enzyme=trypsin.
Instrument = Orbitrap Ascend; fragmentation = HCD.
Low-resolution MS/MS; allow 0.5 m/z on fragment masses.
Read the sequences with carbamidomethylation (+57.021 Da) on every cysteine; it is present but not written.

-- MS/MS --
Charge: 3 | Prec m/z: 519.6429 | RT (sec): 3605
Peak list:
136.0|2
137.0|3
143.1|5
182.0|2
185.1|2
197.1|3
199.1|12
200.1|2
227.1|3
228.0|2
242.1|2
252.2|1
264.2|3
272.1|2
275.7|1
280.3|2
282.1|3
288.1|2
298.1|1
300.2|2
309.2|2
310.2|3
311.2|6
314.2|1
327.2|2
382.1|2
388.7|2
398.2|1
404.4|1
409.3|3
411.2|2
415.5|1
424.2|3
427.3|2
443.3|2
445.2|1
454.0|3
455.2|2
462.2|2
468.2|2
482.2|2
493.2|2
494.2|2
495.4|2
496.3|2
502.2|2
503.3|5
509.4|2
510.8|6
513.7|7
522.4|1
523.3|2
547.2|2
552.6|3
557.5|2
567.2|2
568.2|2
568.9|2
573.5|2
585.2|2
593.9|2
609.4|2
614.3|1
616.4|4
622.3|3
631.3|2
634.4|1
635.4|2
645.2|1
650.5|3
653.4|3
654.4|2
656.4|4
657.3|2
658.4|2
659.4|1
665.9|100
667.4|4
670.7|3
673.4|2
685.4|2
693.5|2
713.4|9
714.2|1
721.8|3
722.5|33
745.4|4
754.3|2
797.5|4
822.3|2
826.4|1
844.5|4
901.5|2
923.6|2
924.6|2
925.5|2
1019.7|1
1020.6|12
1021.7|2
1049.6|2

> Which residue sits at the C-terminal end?
That is arginine (R).

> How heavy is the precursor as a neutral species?
It is 1555.907 Da, since (m/z − 1.00728) × 3 gives that value.

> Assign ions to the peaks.
185.1 y1 | 656.4 y5 | 713.4 y6 | 1020.6 y9 | 510.8 y9 2+ | 593.9 y10 2+ | 665.9 y12 2+ | 722.5 y13 2+ | 227.1 b2 | 844.5 b8 | 901.5 b9 | 264.2 y2-H2O | 616.4 b6-H2O | 199.1 a2 or y3 2+ | 657.3 y5 isotope | 714.2 y6 isotope | 1021.7 y9 isotope

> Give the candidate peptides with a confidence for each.
  ILSGR(+10.01)PPLGFLNPR(+10.01) (very strong)

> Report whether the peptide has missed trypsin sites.
None.

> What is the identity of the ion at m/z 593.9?
Ion: y10 2+. m/z: 593.9. Corresponds to the last 10 residues (RPPLGFLNPR), charge 2+.